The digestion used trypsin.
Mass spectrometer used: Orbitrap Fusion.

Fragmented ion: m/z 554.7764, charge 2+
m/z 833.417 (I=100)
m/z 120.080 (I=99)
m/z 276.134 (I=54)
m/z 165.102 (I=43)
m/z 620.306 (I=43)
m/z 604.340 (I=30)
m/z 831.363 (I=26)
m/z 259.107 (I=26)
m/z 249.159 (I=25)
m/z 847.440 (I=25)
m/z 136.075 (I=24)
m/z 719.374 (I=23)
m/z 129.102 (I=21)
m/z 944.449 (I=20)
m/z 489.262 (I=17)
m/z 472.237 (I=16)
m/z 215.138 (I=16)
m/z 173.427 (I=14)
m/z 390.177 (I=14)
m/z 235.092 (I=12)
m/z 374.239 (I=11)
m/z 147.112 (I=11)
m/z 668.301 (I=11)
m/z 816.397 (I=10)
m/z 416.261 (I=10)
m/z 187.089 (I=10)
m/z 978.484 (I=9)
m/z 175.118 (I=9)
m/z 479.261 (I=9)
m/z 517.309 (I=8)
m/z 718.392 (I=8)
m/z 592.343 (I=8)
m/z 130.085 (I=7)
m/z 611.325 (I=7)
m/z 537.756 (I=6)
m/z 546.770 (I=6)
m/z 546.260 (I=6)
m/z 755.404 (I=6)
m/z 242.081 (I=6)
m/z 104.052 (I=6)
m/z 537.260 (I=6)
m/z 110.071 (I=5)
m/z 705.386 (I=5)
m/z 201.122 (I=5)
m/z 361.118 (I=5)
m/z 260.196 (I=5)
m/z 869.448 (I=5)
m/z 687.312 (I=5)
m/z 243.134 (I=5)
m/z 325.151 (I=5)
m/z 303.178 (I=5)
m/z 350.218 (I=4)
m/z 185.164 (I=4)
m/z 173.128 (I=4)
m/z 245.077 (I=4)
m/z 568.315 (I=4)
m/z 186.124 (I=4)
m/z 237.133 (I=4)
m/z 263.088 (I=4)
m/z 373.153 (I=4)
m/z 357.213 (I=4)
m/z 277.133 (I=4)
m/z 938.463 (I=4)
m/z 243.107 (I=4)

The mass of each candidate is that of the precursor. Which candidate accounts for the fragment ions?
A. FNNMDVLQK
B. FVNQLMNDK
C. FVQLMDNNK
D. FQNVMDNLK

D fits best.

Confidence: 99%
Assigned peaks: 833.417 y7; 120.080 immonium F; 276.134 b2; 620.306 y5; 259.107 b2-NH3; 719.374 y6; 129.102 y1-H2O; 944.449 y8-NH3; 489.262 y4; 472.237 y4-NH3; 390.177 b3; 374.239 y3; 147.112 y1; 816.397 y7-NH3; 130.085 y1-NH3; 546.260 precursor-NH3++; 104.052 immonium M; 361.118 internal MDN; 260.196 y2; 373.153 b3-NH3; 357.213 y3-NH3; 243.107 internal QN